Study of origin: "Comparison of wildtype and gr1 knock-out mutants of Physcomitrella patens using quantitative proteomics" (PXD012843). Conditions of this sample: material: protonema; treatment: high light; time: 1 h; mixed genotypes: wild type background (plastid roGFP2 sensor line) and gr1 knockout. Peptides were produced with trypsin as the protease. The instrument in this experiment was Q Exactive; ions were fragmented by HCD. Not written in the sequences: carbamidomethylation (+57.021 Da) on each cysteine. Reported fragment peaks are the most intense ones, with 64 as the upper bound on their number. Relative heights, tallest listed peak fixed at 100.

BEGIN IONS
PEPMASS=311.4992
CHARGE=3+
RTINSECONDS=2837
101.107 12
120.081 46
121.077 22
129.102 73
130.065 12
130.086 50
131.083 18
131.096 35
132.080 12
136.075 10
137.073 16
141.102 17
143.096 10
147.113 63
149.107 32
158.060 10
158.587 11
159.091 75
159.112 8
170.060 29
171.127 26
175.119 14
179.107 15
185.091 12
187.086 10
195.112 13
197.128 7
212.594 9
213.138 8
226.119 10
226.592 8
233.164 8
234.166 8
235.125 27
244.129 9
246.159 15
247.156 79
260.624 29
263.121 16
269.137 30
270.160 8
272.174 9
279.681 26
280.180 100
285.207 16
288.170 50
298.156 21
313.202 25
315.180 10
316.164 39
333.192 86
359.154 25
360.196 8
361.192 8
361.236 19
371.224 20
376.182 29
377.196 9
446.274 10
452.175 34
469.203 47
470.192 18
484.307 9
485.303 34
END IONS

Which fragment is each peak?
147.113: y1
333.192: y2
446.274: y3
244.129: b2
359.154: b3
129.102: y1-H2O
130.086: y1-NH3
315.180: y2-H2O
316.164: y2-NH3
158.587: y2-NH3^2
226.119: b2-H2O
469.203: b4-H2O
470.192: b4-NH3
101.107: a1
159.091: imm(W)

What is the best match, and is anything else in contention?
KDDQLWK, 95%

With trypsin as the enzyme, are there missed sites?
The peptide has 1, after K1.

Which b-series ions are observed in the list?
b2 and b3.